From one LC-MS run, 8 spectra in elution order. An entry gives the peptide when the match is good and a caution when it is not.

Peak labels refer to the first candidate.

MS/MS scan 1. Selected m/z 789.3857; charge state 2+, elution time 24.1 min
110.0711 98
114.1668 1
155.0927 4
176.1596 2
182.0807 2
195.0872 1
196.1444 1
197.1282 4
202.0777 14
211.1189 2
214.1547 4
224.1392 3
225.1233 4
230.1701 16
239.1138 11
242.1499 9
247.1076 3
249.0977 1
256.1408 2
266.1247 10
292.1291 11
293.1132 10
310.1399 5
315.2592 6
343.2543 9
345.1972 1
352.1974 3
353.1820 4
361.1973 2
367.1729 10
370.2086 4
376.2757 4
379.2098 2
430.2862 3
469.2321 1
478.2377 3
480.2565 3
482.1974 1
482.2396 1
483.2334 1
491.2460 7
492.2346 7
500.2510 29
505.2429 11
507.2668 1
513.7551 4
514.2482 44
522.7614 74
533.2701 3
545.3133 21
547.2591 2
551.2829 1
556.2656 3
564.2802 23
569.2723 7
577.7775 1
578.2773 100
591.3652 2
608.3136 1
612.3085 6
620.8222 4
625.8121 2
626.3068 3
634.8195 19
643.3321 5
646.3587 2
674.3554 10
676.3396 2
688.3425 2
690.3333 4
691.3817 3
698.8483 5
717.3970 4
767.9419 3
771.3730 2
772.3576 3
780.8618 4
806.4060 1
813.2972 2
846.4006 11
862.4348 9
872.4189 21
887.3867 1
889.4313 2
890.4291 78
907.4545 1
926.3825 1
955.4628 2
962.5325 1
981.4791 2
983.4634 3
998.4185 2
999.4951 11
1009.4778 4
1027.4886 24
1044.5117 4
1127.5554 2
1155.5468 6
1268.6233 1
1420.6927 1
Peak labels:
- y1, 182.0807
- y2, 310.1399
- y4, 551.2829
- y5, 688.3425
- b1, 343.2543
- b2, 430.2862
- b3, 545.3133
- b4, 674.3554
- b6, 890.4291
- b7, 1027.4886
- b7(2+), 514.2482
- b8, 1155.5468
- b8(2+), 578.2773
- b9, 1268.6233
- b9(2+), 634.8195
- b10(2+), 698.8483
- y2-H2O, 292.1291
- y2-NH3, 293.1132
- y4-H2O, 533.2701
- y6-NH3, 772.3576
- y7-NH3, 887.3867
- b5-H2O, 771.3730
- b6-H2O, 872.4189
- b7-H2O, 1009.4778
- b7-H2O(2+), 505.2429
- b8-H2O(2+), 569.2723
- b9-H2O(2+), 625.8121
- b9-NH3(2+), 626.3068
- b10-NH3(2+), 690.3333
- a1, 315.2592
- a4, 646.3587
- a6, 862.4348
- a7, 999.4951
- a8, 1127.5554
- internal TH-CO, 211.1189
- internal QL-CO, 214.1547
- internal TH, 239.1138
- internal QL, 242.1499
- internal HQ, 266.1247
- internal THQ, 367.1729
- internal QLQ, 370.2086
- internal HQL, 379.2098
- internal THQL, 480.2565
- internal DTHQ, 482.1974
- internal HQLQ, 507.2668
- imm. H, 110.0711
- intact tag, 230.1701
Ranked matches:
* (tmt)-ISDEDTHQLQY: very high

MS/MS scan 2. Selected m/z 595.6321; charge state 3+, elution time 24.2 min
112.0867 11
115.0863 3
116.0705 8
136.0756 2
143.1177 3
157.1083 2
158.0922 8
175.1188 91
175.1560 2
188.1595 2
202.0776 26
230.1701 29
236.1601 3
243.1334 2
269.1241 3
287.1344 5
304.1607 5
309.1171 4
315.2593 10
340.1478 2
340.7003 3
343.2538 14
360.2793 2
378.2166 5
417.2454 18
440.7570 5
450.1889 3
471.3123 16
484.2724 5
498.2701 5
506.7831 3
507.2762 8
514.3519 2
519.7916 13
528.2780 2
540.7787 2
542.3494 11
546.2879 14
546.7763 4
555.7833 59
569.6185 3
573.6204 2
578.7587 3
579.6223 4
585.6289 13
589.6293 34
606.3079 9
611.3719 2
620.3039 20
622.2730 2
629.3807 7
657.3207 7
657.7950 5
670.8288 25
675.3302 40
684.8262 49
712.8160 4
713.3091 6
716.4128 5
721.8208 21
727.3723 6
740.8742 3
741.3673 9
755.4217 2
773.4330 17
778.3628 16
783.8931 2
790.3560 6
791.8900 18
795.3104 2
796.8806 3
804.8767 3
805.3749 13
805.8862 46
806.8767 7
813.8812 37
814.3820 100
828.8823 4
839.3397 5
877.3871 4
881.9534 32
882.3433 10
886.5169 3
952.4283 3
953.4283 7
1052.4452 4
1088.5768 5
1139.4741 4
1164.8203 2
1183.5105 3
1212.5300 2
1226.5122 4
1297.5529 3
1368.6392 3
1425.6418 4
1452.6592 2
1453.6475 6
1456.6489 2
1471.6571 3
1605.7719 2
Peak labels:
- y1, 175.1188
- y2, 304.1607
- y3, 417.2454
- y4, 546.2879
- y5, 675.3302
- y7(2+), 450.1889
- y10(2+), 578.7587
- y11(2+), 622.2730
- y12(2+), 657.7950
- y13(2+), 721.8208
- b1, 343.2538
- b2, 471.3123
- b3, 542.3494
- b4, 629.3807
- b5, 716.4128
- b6, 773.4330
- b7, 886.5169
- b11, 1368.6392
- y1-H2O, 157.1083
- y1-NH3, 158.0922
- y2-NH3, 287.1344
- y4-H2O, 528.2780
- y5-H2O, 657.3207
- y6-NH3, 795.3104
- y7-NH3, 882.3433
- y9-NH3, 1052.4452
- y10-NH3, 1139.4741
- y11-NH3, 1226.5122
- y12-NH3, 1297.5529
- y13-H2O(2+), 712.8160
- y13-NH3(2+), 713.3091
- b4-H2O, 611.3719
- b6-H2O, 755.4217
- a1, 315.2593
- a3, 514.3519
- parent-H2O(3+), 589.6293
- imm. R-NH3, 112.0867
- intact tag, 230.1701
Ranked matches:
* (tmt)-IQASSGLSDEEIER and a sodium ion in place of a proton (+21.982 Da), position not fixed by the fragments: high

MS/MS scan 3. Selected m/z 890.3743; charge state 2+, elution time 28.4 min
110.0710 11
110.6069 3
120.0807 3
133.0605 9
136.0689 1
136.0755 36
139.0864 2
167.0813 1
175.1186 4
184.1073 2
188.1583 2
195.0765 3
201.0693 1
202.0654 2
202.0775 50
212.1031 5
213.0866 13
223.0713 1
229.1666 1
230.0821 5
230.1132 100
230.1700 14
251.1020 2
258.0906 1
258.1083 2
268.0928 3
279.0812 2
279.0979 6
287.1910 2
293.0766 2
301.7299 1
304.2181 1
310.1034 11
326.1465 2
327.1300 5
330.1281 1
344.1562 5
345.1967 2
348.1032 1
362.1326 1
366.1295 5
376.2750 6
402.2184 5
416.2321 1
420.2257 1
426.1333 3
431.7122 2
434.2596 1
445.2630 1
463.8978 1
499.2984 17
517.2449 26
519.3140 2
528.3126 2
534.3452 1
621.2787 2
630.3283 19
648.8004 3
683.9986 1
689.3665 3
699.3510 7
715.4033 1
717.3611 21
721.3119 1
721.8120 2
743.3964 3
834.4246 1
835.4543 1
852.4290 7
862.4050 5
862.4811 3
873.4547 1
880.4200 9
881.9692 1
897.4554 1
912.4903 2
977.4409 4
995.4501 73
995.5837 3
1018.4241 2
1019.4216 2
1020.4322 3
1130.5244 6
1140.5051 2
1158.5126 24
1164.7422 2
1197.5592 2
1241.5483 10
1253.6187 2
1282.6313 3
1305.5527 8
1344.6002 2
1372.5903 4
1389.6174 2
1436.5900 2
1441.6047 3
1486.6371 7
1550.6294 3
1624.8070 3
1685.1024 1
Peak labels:
- y1, 133.0605
- y2, 230.1132
- y3, 344.1562
- b1, 287.1910
- b2, 402.2184
- b3, 517.2449
- b4, 630.3283
- b5, 717.3611
- b6, 880.4200
- b7, 995.4501
- b8, 1158.5126
- b9, 1305.5527
- b10, 1436.5900
- b11, 1550.6294
- y2-H2O, 212.1031
- y2-NH3, 213.0866
- y3-H2O, 326.1465
- y3-NH3, 327.1300
- b5-H2O, 699.3510
- b6-H2O, 862.4050
- b7-H2O, 977.4409
- b8-H2O, 1140.5051
- b9-CH4SO, 1241.5483
- b10-CH4SO, 1372.5903
- b11-CH4SO, 1486.6371
- a5, 689.3665
- a6, 852.4290
- a8, 1130.5244
- internal SY, 251.1020
- internal M(ox)M, 279.0812
- internal YD, 279.0979
- internal SYD, 366.1295
- internal DYM(ox), 426.1333
- imm. Y, 136.0755
- intact tag, 230.1700
Ranked matches:
* (tmt)-GDDISYDYM(ox)MNPN: high

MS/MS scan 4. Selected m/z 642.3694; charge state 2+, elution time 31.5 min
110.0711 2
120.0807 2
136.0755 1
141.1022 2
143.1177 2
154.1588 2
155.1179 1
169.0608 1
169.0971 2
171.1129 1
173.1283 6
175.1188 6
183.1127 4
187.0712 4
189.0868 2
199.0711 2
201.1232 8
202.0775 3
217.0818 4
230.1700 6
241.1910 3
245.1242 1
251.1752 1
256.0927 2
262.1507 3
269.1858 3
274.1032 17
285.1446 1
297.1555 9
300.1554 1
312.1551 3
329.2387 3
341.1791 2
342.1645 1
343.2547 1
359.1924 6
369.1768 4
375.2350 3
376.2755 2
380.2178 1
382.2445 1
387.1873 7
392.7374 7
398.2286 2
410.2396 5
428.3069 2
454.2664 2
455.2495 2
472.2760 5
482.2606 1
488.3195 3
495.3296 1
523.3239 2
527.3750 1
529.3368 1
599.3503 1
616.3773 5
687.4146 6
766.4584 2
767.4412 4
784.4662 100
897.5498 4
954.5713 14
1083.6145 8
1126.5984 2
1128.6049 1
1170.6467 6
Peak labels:
- y1, 175.1188
- y2, 262.1507
- y3, 375.2350
- y4, 488.3195
- y5, 616.3773
- y6, 687.4146
- y7, 784.4662
- y7(2+), 392.7374
- y8, 897.5498
- y9, 954.5713
- y10, 1083.6145
- y11, 1170.6467
- b2, 201.1232
- b4, 387.1873
- y2-NH3, 245.1242
- y5-NH3, 599.3503
- y7-H2O, 766.4584
- y7-NH3, 767.4412
- b2-H2O, 183.1127
- b3-H2O, 312.1551
- b4-H2O, 369.1768
- b5-H2O, 482.2606
- a2, 173.1283
- a4, 359.1924
- internal PA-CO, 141.1022
- internal GL-CO, 143.1177
- internal EG-H2O, 169.0608
- internal PA, 169.0971
- internal GL, 171.1129
- internal EG, 187.0712
- internal SE-CO, 189.0868
- internal SE-H2O, 199.0711
- internal SE, 217.0818
- internal SEG-H2O, 256.0927
- internal SEG, 274.1032
- internal PAQ, 297.1555
- internal EGL, 300.1554
- internal LPAQ, 410.2396
- internal PAQLL, 523.3239
Ranked matches:
* LSEGLPAQLLSR: very high

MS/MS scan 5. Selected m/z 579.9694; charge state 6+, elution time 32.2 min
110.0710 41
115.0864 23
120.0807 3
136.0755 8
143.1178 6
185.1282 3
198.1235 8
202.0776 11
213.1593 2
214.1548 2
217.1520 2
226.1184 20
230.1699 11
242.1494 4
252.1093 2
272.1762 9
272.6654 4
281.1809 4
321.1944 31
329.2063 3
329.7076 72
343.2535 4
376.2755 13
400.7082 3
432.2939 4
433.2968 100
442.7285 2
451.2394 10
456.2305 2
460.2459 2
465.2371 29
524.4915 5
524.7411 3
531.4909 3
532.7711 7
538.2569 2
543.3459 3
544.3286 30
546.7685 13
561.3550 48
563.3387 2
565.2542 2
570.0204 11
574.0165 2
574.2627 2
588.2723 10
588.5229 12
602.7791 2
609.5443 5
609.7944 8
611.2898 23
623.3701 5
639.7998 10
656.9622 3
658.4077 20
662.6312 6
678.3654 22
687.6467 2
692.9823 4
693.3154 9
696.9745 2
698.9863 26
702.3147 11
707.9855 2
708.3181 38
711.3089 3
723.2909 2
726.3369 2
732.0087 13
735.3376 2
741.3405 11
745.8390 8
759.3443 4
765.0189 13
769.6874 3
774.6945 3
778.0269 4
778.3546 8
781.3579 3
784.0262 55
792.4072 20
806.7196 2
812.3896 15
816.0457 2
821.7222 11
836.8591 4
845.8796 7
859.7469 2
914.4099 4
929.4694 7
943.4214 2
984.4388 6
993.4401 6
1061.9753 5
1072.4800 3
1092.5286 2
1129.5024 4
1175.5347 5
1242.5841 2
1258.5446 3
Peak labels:
- y1, 376.2755
- y2, 433.2968
- y2(2+), 217.1520
- y3, 561.3550
- y3(2+), 281.1809
- y4, 658.4077
- y4(2+), 329.7076
- b1, 343.2535
- b3, 563.3387
- b4, 678.3654
- b5, 792.4072
- b6, 929.4694
- b6(2+), 465.2371
- b7, 1092.5286
- b7(2+), 546.7685
- b8(2+), 611.2898
- b9(2+), 639.7998
- b11(2+), 745.8390
- b12(2+), 781.3579
- b13(2+), 845.8796
- b14(2+), 914.4099
- b16(2+), 993.4401
- b16(3+), 662.6312
- b17(2+), 1061.9753
- b17(3+), 708.3181
- b18(3+), 741.3405
- b19(3+), 765.0189
- b20(2+), 1175.5347
- b20(3+), 784.0262
- b21(3+), 821.7222
- y3-H2O, 543.3459
- y3-NH3, 544.3286
- y3-NH3(2+), 272.6654
- y4-NH3(2+), 321.1944
- b6-H2O(2+), 456.2305
- b7-NH3(2+), 538.2569
- b8-NH3(2+), 602.7791
- b16-H2O(2+), 984.4388
- internal IA, 185.1282
- internal PQ-CO, 198.1235
- internal PQ, 226.1184
- internal AGI, 242.1494
- internal NH, 252.1093
- imm. H, 110.0710
- imm. Y, 136.0755
- intact tag, 230.1699
Ranked matches:
* (tmt)-IYGN(deam)NHYEGPDAEHGTHVAGIIAGLPQGK(tmt): high

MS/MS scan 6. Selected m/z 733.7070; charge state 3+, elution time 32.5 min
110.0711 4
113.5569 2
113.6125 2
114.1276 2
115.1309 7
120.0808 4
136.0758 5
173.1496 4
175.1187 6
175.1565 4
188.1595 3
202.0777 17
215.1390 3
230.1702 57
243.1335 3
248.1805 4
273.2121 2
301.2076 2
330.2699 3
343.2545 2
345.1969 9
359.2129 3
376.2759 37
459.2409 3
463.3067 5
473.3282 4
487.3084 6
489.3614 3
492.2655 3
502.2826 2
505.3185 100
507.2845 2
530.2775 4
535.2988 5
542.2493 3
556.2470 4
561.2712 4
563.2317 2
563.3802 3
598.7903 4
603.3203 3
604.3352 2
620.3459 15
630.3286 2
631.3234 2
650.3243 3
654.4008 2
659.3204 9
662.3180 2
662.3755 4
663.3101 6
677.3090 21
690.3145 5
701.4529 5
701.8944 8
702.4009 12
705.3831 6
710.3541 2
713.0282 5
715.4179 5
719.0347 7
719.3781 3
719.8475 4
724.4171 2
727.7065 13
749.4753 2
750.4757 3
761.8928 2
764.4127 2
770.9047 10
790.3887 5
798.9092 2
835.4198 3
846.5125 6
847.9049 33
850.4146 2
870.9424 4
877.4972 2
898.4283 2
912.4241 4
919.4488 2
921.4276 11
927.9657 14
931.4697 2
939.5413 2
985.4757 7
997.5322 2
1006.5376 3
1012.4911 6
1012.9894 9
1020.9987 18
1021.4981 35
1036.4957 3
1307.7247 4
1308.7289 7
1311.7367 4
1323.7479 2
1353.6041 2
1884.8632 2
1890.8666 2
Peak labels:
- y1, 376.2759
- y2, 505.3185
- y3, 620.3459
- y5, 846.5125
- y6, 997.5322
- y12(2+), 770.9047
- y13(2+), 835.4198
- y14(2+), 870.9424
- y15(2+), 927.9657
- b1, 345.1969
- b2, 459.2409
- b3, 530.2775
- b4, 659.3204
- b11, 1353.6041
- y2-H2O, 487.3084
- y3-NH3, 603.3203
- y4-H2O, 715.4179
- y12-H2O(2+), 761.8928
- y15-NH3(2+), 919.4488
- a3, 502.2826
- a4, 631.3234
- parent-H2O(3+), 727.7065
- intact tag, 230.1702
Ranked matches:
* (tmt)-DNAEGTGSQLEILDEK(tmt) and a sodium ion in place of a proton (+21.982 Da), position not fixed by the fragments: high

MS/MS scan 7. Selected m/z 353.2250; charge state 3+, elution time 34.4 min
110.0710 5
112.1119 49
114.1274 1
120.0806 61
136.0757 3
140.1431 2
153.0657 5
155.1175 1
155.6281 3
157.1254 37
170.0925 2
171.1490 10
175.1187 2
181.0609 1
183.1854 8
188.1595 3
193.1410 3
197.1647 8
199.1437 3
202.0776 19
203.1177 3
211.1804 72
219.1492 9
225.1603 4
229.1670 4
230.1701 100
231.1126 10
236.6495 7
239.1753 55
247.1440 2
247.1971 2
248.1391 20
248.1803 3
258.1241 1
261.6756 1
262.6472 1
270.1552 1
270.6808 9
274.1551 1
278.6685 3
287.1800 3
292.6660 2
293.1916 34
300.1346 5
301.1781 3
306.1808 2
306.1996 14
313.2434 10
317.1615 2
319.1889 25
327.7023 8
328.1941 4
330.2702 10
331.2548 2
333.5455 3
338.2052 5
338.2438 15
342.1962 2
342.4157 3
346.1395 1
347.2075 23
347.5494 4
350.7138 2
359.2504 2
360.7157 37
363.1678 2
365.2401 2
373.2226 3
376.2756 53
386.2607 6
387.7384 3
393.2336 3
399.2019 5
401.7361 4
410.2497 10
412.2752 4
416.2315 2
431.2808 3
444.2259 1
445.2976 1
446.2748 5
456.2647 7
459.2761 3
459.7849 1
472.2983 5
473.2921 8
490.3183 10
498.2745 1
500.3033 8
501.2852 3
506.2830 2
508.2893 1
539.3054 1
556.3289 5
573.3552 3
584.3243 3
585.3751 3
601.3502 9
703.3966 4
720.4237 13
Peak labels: none made
Ranked matches: unknown

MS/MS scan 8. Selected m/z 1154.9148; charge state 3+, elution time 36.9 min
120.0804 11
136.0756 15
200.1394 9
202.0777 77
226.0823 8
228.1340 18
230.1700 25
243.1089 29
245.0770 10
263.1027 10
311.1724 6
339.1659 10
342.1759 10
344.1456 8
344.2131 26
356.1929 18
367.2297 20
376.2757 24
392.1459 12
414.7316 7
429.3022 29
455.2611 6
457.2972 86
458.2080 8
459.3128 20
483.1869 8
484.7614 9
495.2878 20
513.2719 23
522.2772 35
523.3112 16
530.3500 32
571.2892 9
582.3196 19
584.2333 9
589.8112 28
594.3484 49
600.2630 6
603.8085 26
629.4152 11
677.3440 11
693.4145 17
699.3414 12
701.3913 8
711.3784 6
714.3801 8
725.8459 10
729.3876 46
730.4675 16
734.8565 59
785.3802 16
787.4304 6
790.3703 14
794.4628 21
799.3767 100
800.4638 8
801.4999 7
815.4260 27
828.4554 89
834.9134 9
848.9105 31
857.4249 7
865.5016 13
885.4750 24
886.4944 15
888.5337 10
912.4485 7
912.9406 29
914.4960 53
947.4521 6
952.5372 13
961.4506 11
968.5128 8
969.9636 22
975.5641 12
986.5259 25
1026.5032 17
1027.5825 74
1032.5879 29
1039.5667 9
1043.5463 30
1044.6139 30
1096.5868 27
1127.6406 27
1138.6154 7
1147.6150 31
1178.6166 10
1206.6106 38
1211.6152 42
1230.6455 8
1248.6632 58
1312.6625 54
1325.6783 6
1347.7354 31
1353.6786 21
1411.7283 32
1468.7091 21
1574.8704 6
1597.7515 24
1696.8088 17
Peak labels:
- y1, 376.2757
- y2, 523.3112
- y3, 594.3484
- y4, 693.4145
- y5, 794.4628
- y6, 865.5016
- y7, 952.5372
- y8, 1039.5667
- y9, 1096.5868
- y10, 1211.6152
- y11, 1312.6625
- y12, 1411.7283
- b1, 367.2297
- b2, 495.2878
- b3, 582.3196
- b4, 729.3876
- b5, 828.4554
- b5(2+), 414.7316
- b6, 885.4750
- b7, 986.5259
- b8, 1043.5463
- b8(2+), 522.2772
- b9, 1206.6106
- b9(2+), 603.8085
- b10, 1353.6786
- b10(2+), 677.3440
- b11, 1468.7091
- b11(2+), 734.8565
- b12, 1597.7515
- b12(2+), 799.3767
- b13, 1696.8088
- b13(2+), 848.9105
- b14(2+), 912.9406
- b15(2+), 969.9636
- b16(2+), 1026.5032
- y2-CH4SO, 459.3128
- y3-CH4SO, 530.3500
- y4-CH4SO, 629.4152
- y5-CH4SO, 730.4675
- y6-CH4SO, 801.4999
- y7-CH4SO, 888.5337
- y8-CH4SO, 975.5641
- y9-CH4SO, 1032.5879
- y10-CH4SO, 1147.6150
- y11-CH4SO, 1248.6632
- y12-CH4SO, 1347.7354
- b4-H2O, 711.3784
- b4-H2O(2+), 356.1929
- b7-H2O, 968.5128
- b7-H2O(2+), 484.7614
- b8-H2O(2+), 513.2719
- b11-H2O(2+), 725.8459
- b12-H2O(2+), 790.3703
- b15-NH3(2+), 961.4506
- a4, 701.3913
- a5, 800.4638
- a9, 1178.6166
- a10, 1325.6783
- internal VQ-CO, 200.1394
- internal VQ, 228.1340
- internal QN, 243.1089
- internal DE, 245.0770
- internal FD, 263.1027
- internal VQN, 342.1759
- internal DEV, 344.1456
- internal FDE, 392.1459
- internal VQNI, 455.2611
- internal GYFD, 483.1869
- imm. F, 120.0804
- imm. Y, 136.0756
- intact tag, 230.1700
Ranked matches:
* (tmt)-HQSFVGTGYFDEVQNIVTN(deam)GSSATVAM(ox)K(tmt): high

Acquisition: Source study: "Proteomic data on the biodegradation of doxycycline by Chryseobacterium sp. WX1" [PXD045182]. The biological material was derived from Chryseobacterium sp. P567. Sample conditions: strain: WX1; material: cells; time: 24 h; medium: doxycycline degradation medium. Proteolytic enzyme: trypsin. Spectra were acquired by HCD fragmentation; the instrument was Orbitrap Exploris 480.